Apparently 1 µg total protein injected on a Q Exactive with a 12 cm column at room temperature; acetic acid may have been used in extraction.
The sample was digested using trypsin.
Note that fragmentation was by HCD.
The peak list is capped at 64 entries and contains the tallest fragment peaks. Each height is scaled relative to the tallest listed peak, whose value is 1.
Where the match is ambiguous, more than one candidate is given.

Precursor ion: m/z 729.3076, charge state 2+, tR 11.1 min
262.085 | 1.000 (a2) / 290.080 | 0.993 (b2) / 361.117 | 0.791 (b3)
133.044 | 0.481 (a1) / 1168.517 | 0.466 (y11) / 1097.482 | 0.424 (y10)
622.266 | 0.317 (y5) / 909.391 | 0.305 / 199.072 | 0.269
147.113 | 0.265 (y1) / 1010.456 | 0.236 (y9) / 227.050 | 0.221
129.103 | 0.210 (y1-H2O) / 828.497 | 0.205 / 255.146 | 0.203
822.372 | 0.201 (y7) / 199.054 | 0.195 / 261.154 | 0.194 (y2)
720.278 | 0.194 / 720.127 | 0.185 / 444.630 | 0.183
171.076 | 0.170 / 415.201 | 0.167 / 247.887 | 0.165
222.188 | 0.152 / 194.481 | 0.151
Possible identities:
#1 C(+57.02)EASTSSLNSC(+57.02)NK | 0.99
Mods: carbamidomethylation on C1 and carbamidomethylation on C11 | Theoretical neutral mass: 1456.5922 Da | Mass error: +5.8 ppm | Share of listed intensity explained: 67% | Bond coverage: 7 of 12 | Residues the ladder does not order: C1-E2, T5-S6, S7-L8, N9-C11